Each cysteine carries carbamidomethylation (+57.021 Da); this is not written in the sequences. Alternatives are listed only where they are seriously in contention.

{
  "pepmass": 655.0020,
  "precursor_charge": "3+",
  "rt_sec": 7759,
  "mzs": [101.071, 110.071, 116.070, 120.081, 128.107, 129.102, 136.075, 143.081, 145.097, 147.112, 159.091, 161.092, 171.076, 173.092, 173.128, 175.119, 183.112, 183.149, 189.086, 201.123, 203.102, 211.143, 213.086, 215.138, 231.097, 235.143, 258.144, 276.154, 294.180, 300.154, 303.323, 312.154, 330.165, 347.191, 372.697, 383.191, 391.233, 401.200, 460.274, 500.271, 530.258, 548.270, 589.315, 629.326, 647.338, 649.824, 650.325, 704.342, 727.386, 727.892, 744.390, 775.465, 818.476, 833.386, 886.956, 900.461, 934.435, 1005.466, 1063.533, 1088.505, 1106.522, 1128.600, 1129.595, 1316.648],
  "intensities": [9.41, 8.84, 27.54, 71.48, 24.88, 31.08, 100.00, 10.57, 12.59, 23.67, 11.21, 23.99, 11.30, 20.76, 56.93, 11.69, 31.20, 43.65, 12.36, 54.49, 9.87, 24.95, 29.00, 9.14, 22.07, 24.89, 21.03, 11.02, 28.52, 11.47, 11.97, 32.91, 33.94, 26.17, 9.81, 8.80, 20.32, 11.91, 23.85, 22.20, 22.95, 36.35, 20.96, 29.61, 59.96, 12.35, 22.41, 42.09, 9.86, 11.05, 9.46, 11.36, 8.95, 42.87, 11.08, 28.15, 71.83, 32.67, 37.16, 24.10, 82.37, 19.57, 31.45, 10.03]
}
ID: VTEVAFPITATEDEIAEK
Reliability: very high
Modifications: none; Molecular formula: C87H139N19O32; Explained intensity: 64%; Bonds covered: 15 of 17; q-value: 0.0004; Measured neutral mass: 1961.984 Da
Peak labels: Imm-F 120.081; y1-H2O 129.102; TA-CO internal 145.097; y1 147.112; TA internal 173.092; a2 173.128; b2-H2O 183.112; PI-CO internal 183.149; b2 201.123; TE-CO internal 203.102; PI internal 211.143; TE-H2O internal 213.086; IT internal 215.138; TE internal 231.097; y2-H2O 258.144; y2 276.154; EVA internal 300.154; b3-H2O 312.154; b3 330.165; y3 347.191; TEVA internal 401.200; y4 460.274; b5 500.271; y5 589.315; b6-H2O 629.326; b6 647.338; y12-H2O^2 649.824; y6 704.342; b7 744.390; y7 833.386; y8 934.435; y9 1005.466; y10-H2O 1088.505; y10 1106.522; y12 1316.648

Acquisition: Sample details: organism: microbial mat metagenome (Epsilon- and Gammaproteobacteria); material: filamentous microbial biofilm; setting: shallow-water marine gas vent, about 3 m depth; extract: total protein, Laemmli buffer and urea, in-gel trypsin digest; method: label-free nanoLC-MS/MS, C18, Q Exactive HF, data-dependent acquisition. Enzymatic digestion was performed using trypsin.